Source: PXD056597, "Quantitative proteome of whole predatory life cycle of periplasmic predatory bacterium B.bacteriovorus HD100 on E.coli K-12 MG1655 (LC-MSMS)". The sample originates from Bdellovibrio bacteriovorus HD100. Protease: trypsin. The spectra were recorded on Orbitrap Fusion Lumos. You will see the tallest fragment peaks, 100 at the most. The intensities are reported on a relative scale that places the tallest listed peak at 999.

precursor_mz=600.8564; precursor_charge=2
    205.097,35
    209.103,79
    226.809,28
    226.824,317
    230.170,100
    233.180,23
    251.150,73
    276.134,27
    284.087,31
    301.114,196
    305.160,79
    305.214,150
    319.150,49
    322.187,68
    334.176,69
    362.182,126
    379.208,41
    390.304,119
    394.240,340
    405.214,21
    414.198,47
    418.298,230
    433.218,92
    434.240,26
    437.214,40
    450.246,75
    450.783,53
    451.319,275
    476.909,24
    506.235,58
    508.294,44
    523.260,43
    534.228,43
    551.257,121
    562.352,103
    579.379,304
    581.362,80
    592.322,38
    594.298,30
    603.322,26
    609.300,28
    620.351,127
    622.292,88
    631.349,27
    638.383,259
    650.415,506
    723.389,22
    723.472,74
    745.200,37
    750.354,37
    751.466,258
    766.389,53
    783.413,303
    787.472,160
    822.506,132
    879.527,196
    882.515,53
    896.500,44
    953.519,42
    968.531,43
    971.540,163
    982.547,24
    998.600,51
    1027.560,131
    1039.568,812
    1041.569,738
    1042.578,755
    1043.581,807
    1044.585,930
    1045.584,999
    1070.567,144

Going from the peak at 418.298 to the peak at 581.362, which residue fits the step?
The gap equals 163.064 and corresponds to tyrosine (Y), which has a residue mass of 163.063.

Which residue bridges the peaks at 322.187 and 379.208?
The step is 57.021; glycine (G) has residue mass 57.021 and matches it.

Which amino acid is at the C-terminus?
Arginine, symbol R.

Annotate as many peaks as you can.
305.160 is y2-NH3 | 305.214 is intact tag | 322.187 is y2 | 362.182 is y3-NH3 | 379.208 is y3 | 390.304 is a1 | 418.298 is b1 | 433.218 is y4-NH3 | 450.246 is y4 | 581.362 is b2 | 603.322 is y6-NH3 | 620.351 is y6 | 638.383 is b3 | 723.472 is a4 | 751.466 is b4 | 766.389 is y7-NH3 | 783.413 is y7 | 822.506 is b5 | 879.527 is b6

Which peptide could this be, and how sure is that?
[TMTpro]-IYGLAGFR
Confidence: 0.99

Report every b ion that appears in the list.
b1, b2, b3, b4, b5 and b6.

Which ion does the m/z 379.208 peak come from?
Peak m/z 379.208 -> y3: the last 3 residues (GFR), charge 1+.

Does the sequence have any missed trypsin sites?
No missed sites.